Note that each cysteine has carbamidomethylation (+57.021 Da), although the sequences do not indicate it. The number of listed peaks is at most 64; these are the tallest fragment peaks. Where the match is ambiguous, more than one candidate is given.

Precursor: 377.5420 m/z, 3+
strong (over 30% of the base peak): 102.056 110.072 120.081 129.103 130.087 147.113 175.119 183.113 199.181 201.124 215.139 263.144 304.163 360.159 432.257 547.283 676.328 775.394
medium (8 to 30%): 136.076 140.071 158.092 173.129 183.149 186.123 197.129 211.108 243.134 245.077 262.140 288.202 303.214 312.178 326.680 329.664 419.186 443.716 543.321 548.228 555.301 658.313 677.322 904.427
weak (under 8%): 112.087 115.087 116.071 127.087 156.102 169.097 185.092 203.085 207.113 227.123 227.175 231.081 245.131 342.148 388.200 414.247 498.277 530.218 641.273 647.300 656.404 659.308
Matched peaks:
| m/z | ion |
|---|---|
| 199.18 | a2 |
| 432.26 | y3 |
| 129.10 | y1-H2O |
| 147.11 | y1 |
| 676.33 | y5 |
| 130.09 | y1-NH3 |
| 102.06 | immonium E |
| 775.39 | y6 |
| 547.28 | y4 |
| 329.66 | y5-H2O^2 |
| 303.21 | y2 |
| 443.72 | y7-H2O^2 |
| 904.43 | y7 |
| 658.31 | y5-H2O |
| 227.18 | b2 |
| 414.25 | y3-H2O |
| 530.22 | int(EDER) |
| 112.09 | immonium R-NH3 |
| 388.20 | y6^2 |
Proposed sequence: LIEVEDERK
Confidence: high
Molecular formula: C48H83N13O18; Calculated mass: 1129.5979 Da; Explained intensity: 39%; Bonds covered: 7 of 8; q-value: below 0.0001; Precursor neutral mass: 1129.604 Da

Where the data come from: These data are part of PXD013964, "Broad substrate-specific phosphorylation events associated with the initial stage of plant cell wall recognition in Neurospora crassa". This sample is of Neurospora crassa origin. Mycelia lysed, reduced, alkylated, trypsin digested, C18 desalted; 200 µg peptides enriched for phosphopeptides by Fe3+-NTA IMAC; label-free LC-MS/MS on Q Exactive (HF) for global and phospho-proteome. Digestion protease: trypsin.